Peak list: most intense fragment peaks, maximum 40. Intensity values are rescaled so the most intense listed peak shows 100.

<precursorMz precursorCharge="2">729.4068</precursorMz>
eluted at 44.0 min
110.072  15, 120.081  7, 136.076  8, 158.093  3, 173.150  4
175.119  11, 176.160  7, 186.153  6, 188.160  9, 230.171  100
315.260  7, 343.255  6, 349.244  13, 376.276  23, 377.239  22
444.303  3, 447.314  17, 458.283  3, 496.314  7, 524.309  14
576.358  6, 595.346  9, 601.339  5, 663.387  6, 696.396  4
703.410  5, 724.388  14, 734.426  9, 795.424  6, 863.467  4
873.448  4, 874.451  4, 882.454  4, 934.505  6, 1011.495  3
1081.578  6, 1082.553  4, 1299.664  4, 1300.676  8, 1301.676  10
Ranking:
1) [+229.1629]-FFAEASEAK[+229.1629] [almost certain]
Modifications: a TMT 6/10/11-plex tag on the N-terminus and a TMT 6/10/11-plex tag on K9
Elemental formula: C62[13C]8H106N12[15N]2O19
Precursor mass error: +1.6 ppm
Cleavages seen: 8 of 8
Protein match: Cotranscriptional regulator ARB2A (Arb2a, Q3TNH5)
Position in protein: 389-397
Species: Mus musculus
Matched peaks:
120.081 → imm(F)
230.171 → intact tag
349.244 → a1
376.276 → y1
377.239 → b1
447.314 → y2
496.314 → a2
524.309 → b2
576.358 → y3
595.346 → b3
663.387 → y4
696.396 → a4
724.388 → b4
734.426 → y5
795.424 → b5
863.467 → y6
882.454 → b6
934.505 → y7
1011.495 → b7
1081.578 → y8

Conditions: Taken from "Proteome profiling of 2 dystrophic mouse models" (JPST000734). Organism: Mus musculus. Experimental condition: strain: C57BL/6 background; material: tibialis anterior muscle; health: mixed: healthy and Duchenne muscular dystrophy models; time: 16 weeks of age; multiplexed genotypes: wild type, mdx, mdx52 (3 mice each); fraction: IEF fraction 54. Proteins were cut into peptides with trypsin. Fragmentation by HCD; spectra measured on Q Exactive.